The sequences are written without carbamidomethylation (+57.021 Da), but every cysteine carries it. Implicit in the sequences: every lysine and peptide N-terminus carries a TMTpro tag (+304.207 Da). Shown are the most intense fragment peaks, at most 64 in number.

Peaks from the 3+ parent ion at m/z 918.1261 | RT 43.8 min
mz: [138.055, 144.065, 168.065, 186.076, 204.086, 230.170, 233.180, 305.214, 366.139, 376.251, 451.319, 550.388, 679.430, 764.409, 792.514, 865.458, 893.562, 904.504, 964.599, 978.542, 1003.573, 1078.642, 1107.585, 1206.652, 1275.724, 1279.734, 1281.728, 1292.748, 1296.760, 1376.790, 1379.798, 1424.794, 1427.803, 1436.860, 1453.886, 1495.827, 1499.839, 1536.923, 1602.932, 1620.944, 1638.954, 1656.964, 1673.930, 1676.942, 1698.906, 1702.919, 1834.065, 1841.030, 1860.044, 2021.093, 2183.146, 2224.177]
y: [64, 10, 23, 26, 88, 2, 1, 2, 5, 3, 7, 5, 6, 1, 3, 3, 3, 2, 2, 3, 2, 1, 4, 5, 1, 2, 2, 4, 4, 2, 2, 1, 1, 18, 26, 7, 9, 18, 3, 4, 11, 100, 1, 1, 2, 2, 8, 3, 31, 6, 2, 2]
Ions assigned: [(451.319, "y1 +K"), (550.388, "y2 +V"), (679.430, "y3 +E"), (792.514, "y4 +I"), (893.562, "y5 +T"), (964.599, "y6 +A"), (1078.642, "y7 +N"), (376.251, "b1 +A"), (904.504, "b6"), (1003.573, "b7 +V"), (138.055, "oxonium HexNAc fragment"), (144.065, "oxonium HexNAc fragment"), (168.065, "oxonium HexNAc-2H2O"), (186.076, "oxonium HexNAc-H2O"), (204.086, "oxonium HexNAc"), (366.139, "oxonium HexHexNAc"), (1453.886, "Y0"), (1656.964, "Y1"), (1860.044, "Y2"), (305.214, "cleaved tag")]
Best hit: AN[+1298.4760]ATIEVK
Confidence in the match: 0.90
Error: +0.3 ppm; Bonds covered: 7 of 7; Protein: Neuroplastin (Nptn, P97546); Residues: 227-234

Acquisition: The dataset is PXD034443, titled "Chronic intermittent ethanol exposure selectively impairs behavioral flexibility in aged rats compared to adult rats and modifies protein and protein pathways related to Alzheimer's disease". The sample is from Rattus norvegicus. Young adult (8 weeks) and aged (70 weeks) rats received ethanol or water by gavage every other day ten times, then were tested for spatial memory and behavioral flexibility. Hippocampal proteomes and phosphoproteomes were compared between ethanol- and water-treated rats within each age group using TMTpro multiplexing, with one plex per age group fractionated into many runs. Enzyme: trypsin. Instrument for these spectra: Q Exactive HF.